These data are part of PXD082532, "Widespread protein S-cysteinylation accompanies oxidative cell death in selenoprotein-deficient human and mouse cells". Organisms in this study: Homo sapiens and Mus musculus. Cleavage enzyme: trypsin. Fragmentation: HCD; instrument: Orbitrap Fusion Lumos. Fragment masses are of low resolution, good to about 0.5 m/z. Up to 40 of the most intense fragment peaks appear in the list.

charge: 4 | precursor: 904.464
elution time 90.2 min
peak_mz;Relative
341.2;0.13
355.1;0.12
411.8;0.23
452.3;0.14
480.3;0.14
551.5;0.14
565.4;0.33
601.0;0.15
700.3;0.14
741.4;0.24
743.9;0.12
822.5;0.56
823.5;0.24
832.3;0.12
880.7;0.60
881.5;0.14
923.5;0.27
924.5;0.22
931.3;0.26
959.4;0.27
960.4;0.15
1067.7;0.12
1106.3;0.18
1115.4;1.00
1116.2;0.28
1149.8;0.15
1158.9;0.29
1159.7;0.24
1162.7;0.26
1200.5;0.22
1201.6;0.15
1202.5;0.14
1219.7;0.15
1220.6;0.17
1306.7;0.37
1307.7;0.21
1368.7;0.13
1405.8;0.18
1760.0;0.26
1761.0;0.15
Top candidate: AHSS[Phospho]PASLQLGAVSPGTLTPTGVVSGPAATPTAQHLR (low) or AHS[Phospho]SPASLQLGAVSPGTLTPTGVVSGPAATPTAQHLR (very low) or AHSSPAS[Phospho]LQLGAVSPGTLTPTGVVSGPAATPTAQHLR (very low)
Species: Homo sapiens
Observed mass: 3613.827 Da
Fragment assignments (best match): 822.5 y7, 411.8 y7++, 923.5 y8 +T, 1162.7 y11 +PAA, 1219.7 y12 +G, 1306.7 y13 +S, 1405.8 y14 +V, 832.3 y17++ +TGV, 1760.0 y18 +P, 931.3 y19++ +T, 1115.4 y23++, 1158.9 y24++ +S, 959.4 b9, 480.3 b9++, 565.4 b11++ +LG, 1200.5 b12 +A, 601.0 b12++, 700.3 b7-H2O, 1368.7 b14-H2O, 743.9 y23+++ or y15-H2O++, 1106.3 b24-H3PO4++ or y23-H2O++, 1149.8 b25-H3PO4++ or y24-H2O++, 823.5 y7 M+1, 960.4 b9 M+1, 1201.6 b12 M+1, 1307.7 y13 M+1, 1761.0 y18 M+1